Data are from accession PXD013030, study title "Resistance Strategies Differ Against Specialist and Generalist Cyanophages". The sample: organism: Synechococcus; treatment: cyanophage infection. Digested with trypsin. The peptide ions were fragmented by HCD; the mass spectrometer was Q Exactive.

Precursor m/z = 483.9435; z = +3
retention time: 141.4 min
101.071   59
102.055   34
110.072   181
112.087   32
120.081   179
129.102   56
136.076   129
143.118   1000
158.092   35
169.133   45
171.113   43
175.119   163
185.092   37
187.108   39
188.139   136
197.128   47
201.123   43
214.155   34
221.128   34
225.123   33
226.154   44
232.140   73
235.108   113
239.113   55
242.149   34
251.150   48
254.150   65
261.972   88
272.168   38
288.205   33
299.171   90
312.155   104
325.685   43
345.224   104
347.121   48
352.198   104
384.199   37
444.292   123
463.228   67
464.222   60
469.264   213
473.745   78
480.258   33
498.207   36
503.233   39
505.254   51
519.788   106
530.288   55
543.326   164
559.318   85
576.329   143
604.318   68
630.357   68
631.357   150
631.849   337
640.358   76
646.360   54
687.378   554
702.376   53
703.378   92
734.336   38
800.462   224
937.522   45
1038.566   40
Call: [Carbamidomethyl]-IQLTHLGADVIGR - 90%
Modified residues: carbamidomethylation on the N-terminus | Chemical formula: C63H108N20O19 | Calculated monoisotopic mass: 1448.8100 Da | Mass error: -0.9 ppm | Matched intensity: 66% | Bonds covered: 12 of 12 | Observed mass: 1448.809 Da
Ions assigned:
y1 175.119
y2 232.140
y3 345.224
y4 444.292
y5 559.318
y6 630.357
y7 687.378
y8 800.462
y9 937.522
y9++ 469.264
y10 1038.566
y10++ 519.788
y11++ 576.329
y12++ 640.358
b1 171.113
b2 299.171
b5++ 325.685
y1-NH3 158.092
y12-H2O++ 631.357
y12-NH3++ 631.849
a1 143.118
QL-CO internal 214.155
TH internal 239.113
QL internal 242.149
HL internal 251.150
LTH internal 352.198
QLTH internal 480.258
immonium Q 101.071
immonium H 110.072
immonium R-NH3 112.087